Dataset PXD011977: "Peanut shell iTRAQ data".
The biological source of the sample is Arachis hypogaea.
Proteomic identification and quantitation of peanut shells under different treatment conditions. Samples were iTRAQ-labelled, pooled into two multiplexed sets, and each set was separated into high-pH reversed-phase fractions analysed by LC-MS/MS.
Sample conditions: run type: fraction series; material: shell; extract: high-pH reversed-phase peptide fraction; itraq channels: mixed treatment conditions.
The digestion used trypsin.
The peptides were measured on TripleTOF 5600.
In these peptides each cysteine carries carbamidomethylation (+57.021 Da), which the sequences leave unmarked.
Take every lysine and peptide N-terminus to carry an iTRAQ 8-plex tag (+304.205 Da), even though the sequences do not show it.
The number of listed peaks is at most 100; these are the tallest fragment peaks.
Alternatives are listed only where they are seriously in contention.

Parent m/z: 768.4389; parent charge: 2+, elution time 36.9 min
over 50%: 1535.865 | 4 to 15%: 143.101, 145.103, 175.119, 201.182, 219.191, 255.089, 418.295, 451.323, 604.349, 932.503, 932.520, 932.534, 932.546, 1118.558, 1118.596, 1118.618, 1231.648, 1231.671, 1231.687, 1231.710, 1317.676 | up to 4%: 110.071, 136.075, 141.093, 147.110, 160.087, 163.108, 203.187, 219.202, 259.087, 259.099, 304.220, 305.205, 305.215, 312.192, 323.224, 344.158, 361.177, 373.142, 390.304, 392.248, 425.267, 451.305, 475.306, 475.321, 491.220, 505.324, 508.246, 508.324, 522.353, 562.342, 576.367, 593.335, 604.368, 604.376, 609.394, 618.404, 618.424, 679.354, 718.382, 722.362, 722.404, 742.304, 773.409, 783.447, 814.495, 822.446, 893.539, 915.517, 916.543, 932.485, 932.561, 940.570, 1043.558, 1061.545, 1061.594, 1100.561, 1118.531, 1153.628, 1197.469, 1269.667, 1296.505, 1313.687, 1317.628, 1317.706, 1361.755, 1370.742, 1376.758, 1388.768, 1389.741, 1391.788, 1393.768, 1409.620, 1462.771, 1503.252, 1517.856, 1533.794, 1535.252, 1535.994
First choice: LGEPITLFGER
Reliability: firm
Mods: only the fixed ones
Formula: C63[13C]7H114N17[15N]O20
Mass error: -1.9 ppm
Explained intensity: 40%
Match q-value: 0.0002
Identified fragments: {"y1": 175.119, "y3": 361.177, "y4": 508.246, "y8": 932.520, "y9": 1061.545, "y10": 1118.596, "b1": 418.295, "b2": 475.321, "b3": 604.368, "b5": 814.495, "b10": 1361.755, "y3-NH3": 344.158, "y4-NH3": 491.220, "y9-H2O": 1043.558, "y10-H2O": 1100.561, "a1": 390.304, "a3": 576.367, "parent": 1535.865}